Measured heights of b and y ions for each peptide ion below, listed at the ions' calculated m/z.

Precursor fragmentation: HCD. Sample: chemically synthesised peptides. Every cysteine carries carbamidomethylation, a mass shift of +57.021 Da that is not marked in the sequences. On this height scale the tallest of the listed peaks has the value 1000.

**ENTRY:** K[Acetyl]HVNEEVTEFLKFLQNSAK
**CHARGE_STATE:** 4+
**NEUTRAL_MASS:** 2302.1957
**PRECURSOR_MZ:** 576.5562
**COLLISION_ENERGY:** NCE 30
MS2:
1) 147.113 ... 80 y1
2) 218.150 ... 20 y2
3) 308.172 ... 100 b2
4) 325.666 ... 100 b5 2+
5) 390.188 ... 100 b6 2+
6) 407.240 ... 100 b3
7) 468.269 ... 80 y8 2+
8) 490.246 ... 30 b8 2+
9) 521.283 ... 100 b4
10) 524.811 ... 60 y9 2+
11) 547.283 ... 60 y5
12) 598.345 ... 390 y10 2+
13) 650.326 ... 230 b5
14) 660.367 ... 60 y6
15) 662.867 ... 260 y11 2+
16) 713.390 ... 1000 y12 2+
17) 762.925 ... 290 y13 2+
18) 779.368 ... 530 b6
19) 807.436 ... 190 y7
20) 878.437 ... 110 b7
21) 935.531 ... 110 y8
22) 1048.615 ... 30 y9

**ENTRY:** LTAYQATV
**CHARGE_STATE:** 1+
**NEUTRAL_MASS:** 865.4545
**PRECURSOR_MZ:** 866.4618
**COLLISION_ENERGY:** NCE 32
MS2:
1) 215.139 ... 810 b2
2) 219.134 ... 428 y2
3) 286.176 ... 1000 b3
4) 418.230 ... 286 y4
5) 449.239 ... 810 b4
6) 577.298 ... 571 b5
7) 648.335 ... 714 b6
8) 749.383 ... 286 b7

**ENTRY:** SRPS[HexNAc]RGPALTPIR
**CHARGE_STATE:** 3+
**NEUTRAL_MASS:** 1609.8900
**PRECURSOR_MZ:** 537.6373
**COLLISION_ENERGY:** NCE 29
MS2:
1) 175.119 ... 590 y1
2) 244.140 ... 220 b2
3) 385.256 ... 30 y3
4) 394.206 ... 250 b5 2+
5) 422.717 ... 40 b6 2+
6) 486.303 ... 30 y4
7) 563.304 ... 100 b9 2+
8) 613.828 ... 400 b10 2+
9) 684.386 ... 1000 y11 2+
10) 718.896 ... 820 b12 2+
11) 767.477 ... 40 y7
12) 824.499 ... 120 y8

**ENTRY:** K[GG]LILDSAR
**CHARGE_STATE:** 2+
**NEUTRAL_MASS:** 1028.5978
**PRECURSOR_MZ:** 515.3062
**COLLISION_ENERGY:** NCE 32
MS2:
1) 175.119 ... 60 y1
2) 246.156 ... 10 y2
3) 333.188 ... 200 y3
4) 356.229 ... 120 b2
5) 448.215 ... 150 y4
6) 469.313 ... 150 b3
7) 561.299 ... 480 y5
8) 582.397 ... 20 b4
9) 674.383 ... 1000 y6
10) 787.467 ... 310 y7

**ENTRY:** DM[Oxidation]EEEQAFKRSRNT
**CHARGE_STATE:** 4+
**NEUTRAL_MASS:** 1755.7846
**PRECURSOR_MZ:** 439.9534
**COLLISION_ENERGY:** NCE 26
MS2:
1) 120.066 ... 82 y1
2) 263.070 ... 265 b2
3) 327.186 ... 61 y8 3+
4) 369.872 ... 122 y9 3+
5) 381.222 ... 82 y6 2+
6) 392.112 ... 102 b3
7) 412.886 ... 102 y10 3+
8) 454.757 ... 510 y7 2+
9) 455.901 ... 551 y11 3+
10) 490.275 ... 1000 y8 2+
11) 498.915 ... 877 y12 3+
12) 521.155 ... 143 b4
13) 547.927 ... 143 y13 3+
14) 554.305 ... 469 y9 2+
15) 618.826 ... 224 y10 2+
16) 650.197 ... 82 b5
17) 683.347 ... 82 y11 2+

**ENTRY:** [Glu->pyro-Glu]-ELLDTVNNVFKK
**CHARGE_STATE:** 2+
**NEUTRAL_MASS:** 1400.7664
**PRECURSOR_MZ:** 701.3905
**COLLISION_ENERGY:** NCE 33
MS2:
1) 147.113 ... 390 y1
2) 225.123 ... 70 b2
3) 275.208 ... 480 y2
4) 338.207 ... 440 b3
5) 375.219 ... 10 y6 2+
6) 422.276 ... 630 y3
7) 424.753 ... 60 y7 2+
8) 453.234 ... 260 b4
9) 475.277 ... 570 y8 2+
10) 521.345 ... 160 y4
11) 532.790 ... 530 y9 2+
12) 554.282 ... 560 b5
13) 589.332 ... 420 y10 2+
14) 645.874 ... 20 y11 2+
15) 653.350 ... 70 b6
16) 749.430 ... 1000 y6
17) 767.393 ... 20 b7
18) 848.499 ... 570 y7
19) 881.436 ... 100 b8
20) 949.547 ... 490 y8
21) 980.505 ... 140 b9
22) 1064.573 ... 550 y9
23) 1177.658 ... 50 y10

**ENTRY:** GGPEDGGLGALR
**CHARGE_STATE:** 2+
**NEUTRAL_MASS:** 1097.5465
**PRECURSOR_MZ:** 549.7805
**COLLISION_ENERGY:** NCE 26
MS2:
1) 175.119 ... 30 y1
2) 212.103 ... 50 b3
3) 288.203 ... 40 y2
4) 341.146 ... 80 b4
5) 359.240 ... 20 y3
6) 416.262 ... 150 y4
7) 456.173 ... 80 b5
8) 492.759 ... 1000 y10 2+
9) 513.194 ... 10 b6
10) 521.270 ... 60 y11 2+
11) 529.346 ... 40 y5
12) 586.367 ... 90 y6
13) 643.389 ... 310 y7
14) 683.299 ... 20 b8
15) 758.416 ... 350 y8
16) 887.458 ... 90 y9
17) 984.511 ... 20 y10

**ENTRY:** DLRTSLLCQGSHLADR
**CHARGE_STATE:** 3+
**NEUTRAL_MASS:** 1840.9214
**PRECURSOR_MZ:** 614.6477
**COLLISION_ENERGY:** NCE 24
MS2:
1) 175.119 ... 571 y1
2) 229.118 ... 71 b2
3) 306.167 ... 214 y5 2+
4) 349.683 ... 107 y6 2+
5) 361.183 ... 214 y3
6) 378.193 ... 179 y7 2+
7) 400.237 ... 179 b7 2+
8) 442.223 ... 143 y8 2+
9) 474.267 ... 321 y4
10) 480.253 ... 179 b8 2+
11) 522.238 ... 393 y9 2+
12) 544.282 ... 71 b9 2+
13) 572.793 ... 143 b10 2+
14) 573.299 ... 143 b5
15) 578.780 ... 214 y10 2+
16) 611.326 ... 429 y5
17) 684.838 ... 250 b12 2+
18) 686.383 ... 429 b6
19) 698.358 ... 179 y6
20) 729.362 ... 71 y13 2+
21) 741.380 ... 250 b13 2+
22) 755.379 ... 536 y7
23) 776.899 ... 286 b14 2+
24) 799.467 ... 607 b7
25) 834.412 ... 1000 b15 2+
26) 883.438 ... 321 y8
27) 959.498 ... 179 b8
28) 1043.469 ... 179 y9
29) 1087.556 ... 71 b9
30) 1144.578 ... 71 b10
31) 1231.610 ... 143 b11

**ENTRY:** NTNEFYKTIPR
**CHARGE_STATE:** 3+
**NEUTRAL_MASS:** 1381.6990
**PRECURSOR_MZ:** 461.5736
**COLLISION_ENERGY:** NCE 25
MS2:
1) 136.589 ... 30 y2 2+
2) 175.119 ... 110 y1
3) 216.098 ... 250 b2
4) 272.172 ... 850 y2
5) 307.703 ... 10 y5 2+
6) 385.256 ... 260 y3
7) 449.209 ... 10 b7 2+
8) 486.303 ... 1000 y4
9) 527.290 ... 40 y8 2+
10) 584.311 ... 120 y9 2+
11) 634.835 ... 310 y10 2+
12) 897.410 ... 30 b7
13) 998.458 ... 30 b8

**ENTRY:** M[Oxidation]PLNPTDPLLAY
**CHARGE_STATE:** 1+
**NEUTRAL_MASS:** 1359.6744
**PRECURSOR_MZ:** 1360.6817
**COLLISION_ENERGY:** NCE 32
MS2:
1) 182.081 ... 30 y1
2) 245.095 ... 410 b2
3) 253.118 ... 30 y2
4) 358.180 ... 580 b3
5) 366.202 ... 80 y3
6) 472.222 ... 1000 b4
7) 479.286 ... 20 y4
8) 569.275 ... 60 b5
9) 576.339 ... 510 y5
10) 670.323 ... 100 b6
11) 691.366 ... 30 y6
12) 785.350 ... 420 b7
13) 882.403 ... 20 b8
14) 889.467 ... 280 y8
15) 995.487 ... 60 b9
16) 1003.509 ... 30 y9
17) 1108.571 ... 50 b10
18) 1179.608 ... 20 b11

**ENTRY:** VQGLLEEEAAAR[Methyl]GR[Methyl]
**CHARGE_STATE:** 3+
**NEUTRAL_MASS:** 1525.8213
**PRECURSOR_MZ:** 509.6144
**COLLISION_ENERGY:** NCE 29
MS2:
1) 228.134 ... 80 b2
2) 285.156 ... 40 b3
3) 315.196 ... 10 y6 2+
4) 379.717 ... 20 y7 2+
5) 444.238 ... 50 y8 2+
6) 508.760 ... 100 y9 2+
7) 565.302 ... 180 y10 2+
8) 621.844 ... 60 y11 2+
9) 650.354 ... 1000 y12 2+
10) 714.384 ... 110 y13 2+

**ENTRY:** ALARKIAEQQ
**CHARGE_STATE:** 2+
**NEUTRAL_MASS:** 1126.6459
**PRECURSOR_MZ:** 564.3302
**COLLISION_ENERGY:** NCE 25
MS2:
1) 147.076 ... 460 y1
2) 185.128 ... 300 b2
3) 256.166 ... 80 b3
4) 275.135 ... 410 y2
5) 404.178 ... 130 y3
6) 412.267 ... 80 b4
7) 472.270 ... 140 y8 2+
8) 475.215 ... 100 y4
9) 491.296 ... 1000 b9 2+
10) 540.362 ... 160 b5
11) 653.446 ... 740 b6
12) 724.483 ... 520 b7
13) 853.525 ... 960 b8
14) 943.532 ... 160 y8
15) 981.584 ... 210 b9

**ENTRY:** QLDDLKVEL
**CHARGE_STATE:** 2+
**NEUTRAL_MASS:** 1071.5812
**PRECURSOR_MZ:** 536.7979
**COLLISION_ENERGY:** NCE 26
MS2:
1) 132.102 ... 738 y1
2) 242.150 ... 333 b2
3) 261.145 ... 190 y2
4) 357.177 ... 24 b3
5) 360.213 ... 119 y3
6) 416.227 ... 71 y7 2+
7) 471.251 ... 286 b8 2+
8) 472.769 ... 24 y8 2+
9) 488.308 ... 524 y4
10) 601.392 ... 405 y5
11) 713.383 ... 48 b6
12) 716.419 ... 286 y6
13) 812.451 ... 143 b7
14) 831.446 ... 1000 y7
15) 941.494 ... 143 b8
16) 944.530 ... 143 y8

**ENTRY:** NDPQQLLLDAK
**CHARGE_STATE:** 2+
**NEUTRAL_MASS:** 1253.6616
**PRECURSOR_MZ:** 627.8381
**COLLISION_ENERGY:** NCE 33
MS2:
1) 147.113 ... 160 y1
2) 218.150 ... 540 y2
3) 230.077 ... 260 b2
4) 327.130 ... 60 b3
5) 333.177 ... 220 y3
6) 446.261 ... 220 y4
7) 455.188 ... 20 b4
8) 464.777 ... 20 y8 2+
9) 513.303 ... 1000 y9 2+
10) 559.345 ... 240 y5
11) 570.817 ... 20 y10 2+
12) 583.247 ... 20 b5
13) 672.429 ... 260 y6
14) 696.331 ... 40 b6
15) 800.488 ... 360 y7
16) 928.546 ... 140 y8
17) 1025.599 ... 440 y9